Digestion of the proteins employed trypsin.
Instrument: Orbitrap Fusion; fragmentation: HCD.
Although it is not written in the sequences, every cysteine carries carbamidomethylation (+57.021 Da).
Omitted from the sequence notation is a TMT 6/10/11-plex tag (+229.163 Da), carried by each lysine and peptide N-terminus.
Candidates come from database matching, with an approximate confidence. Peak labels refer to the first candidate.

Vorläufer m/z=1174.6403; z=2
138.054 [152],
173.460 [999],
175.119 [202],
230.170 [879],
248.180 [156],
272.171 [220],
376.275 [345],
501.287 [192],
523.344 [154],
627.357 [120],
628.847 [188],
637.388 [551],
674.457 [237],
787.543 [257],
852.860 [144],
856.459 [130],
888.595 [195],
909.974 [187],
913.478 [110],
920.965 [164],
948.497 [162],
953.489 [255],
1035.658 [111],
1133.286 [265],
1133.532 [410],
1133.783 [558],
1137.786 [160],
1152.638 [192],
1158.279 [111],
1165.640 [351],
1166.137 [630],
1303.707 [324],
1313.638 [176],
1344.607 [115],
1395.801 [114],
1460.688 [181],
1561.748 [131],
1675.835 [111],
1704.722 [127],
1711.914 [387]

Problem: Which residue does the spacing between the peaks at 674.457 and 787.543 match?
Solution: The residue matching the gap of 113.086 is leucine or isoleucine (L/I), residue mass 113.084.

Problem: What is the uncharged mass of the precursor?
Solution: The value is 2347.266 Da, the product of (m/z − 1.00728) and 2.

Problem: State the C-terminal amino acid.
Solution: That is lysine (K).

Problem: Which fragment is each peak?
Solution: {"376.275": "y(1) +K", "523.344": "y(2) +F", "637.388": "y(3) +N", "953.489": "y(7)", "1313.638": "y(10) +SCL", "1561.748": "y(12) +TF", "674.457": "b(2) +SK", "787.543": "b(3) +L", "888.595": "b(4) +T", "1035.658": "b(5) +F", "1395.801": "b(8) +SCL", "1711.914": "b(12)", "856.459": "b(12)++", "913.478": "b(13)++ +N", "1165.640": "prec-H2O++", "1166.137": "prec-NH3++", "230.170": "intact tag"}

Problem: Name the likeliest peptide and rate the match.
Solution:
* SKLTFSCLGGSDNFK: good, 90%

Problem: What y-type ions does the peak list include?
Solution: y1, y2, y3, y7, y10 and y12.

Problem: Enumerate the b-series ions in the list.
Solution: b2, b3, b4, b5, b8, b12 and b13.

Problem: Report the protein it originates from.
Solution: Prostaglandin E synthase 3 (PTGES3, Q15185), residues 34 to 48.

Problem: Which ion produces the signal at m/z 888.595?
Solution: mz=888.595; ion=b(4); description=the first 4 residues (SKLT), charge 1+